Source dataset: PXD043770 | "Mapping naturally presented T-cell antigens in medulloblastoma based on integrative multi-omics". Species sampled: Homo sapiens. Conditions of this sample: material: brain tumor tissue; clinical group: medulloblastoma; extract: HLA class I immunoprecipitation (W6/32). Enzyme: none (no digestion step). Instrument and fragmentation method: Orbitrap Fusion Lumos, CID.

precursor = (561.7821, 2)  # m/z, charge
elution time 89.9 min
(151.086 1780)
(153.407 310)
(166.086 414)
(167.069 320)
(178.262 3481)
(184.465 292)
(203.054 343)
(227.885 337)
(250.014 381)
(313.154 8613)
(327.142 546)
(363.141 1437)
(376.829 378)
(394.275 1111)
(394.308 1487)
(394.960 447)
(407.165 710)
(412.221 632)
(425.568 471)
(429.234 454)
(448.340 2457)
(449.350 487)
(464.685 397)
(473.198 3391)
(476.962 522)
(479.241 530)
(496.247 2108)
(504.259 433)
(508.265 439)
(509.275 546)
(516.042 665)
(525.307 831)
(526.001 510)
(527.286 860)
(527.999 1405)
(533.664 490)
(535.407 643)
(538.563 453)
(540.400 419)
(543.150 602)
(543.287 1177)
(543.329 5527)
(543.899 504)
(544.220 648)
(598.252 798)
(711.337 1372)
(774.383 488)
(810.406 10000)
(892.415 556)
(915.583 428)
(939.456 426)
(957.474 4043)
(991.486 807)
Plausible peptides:
* VYSTM(+15.99)LVFF (prob. 99%)
Theoretical neutral mass: 1121.5467 Da | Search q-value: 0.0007 | From protein: Integrator complex subunit 10 (INTS10, Q9NVR2) | Residues: 311-319 | Taxon: Homo sapiens
Peaks accounted for: {"166.086": "y1", "313.154": "y2", "412.221": "y3", "525.307": "y4", "598.252": "b5", "711.337": "b6", "810.406": "b7", "939.456": "b8-18", "957.474": "b8"}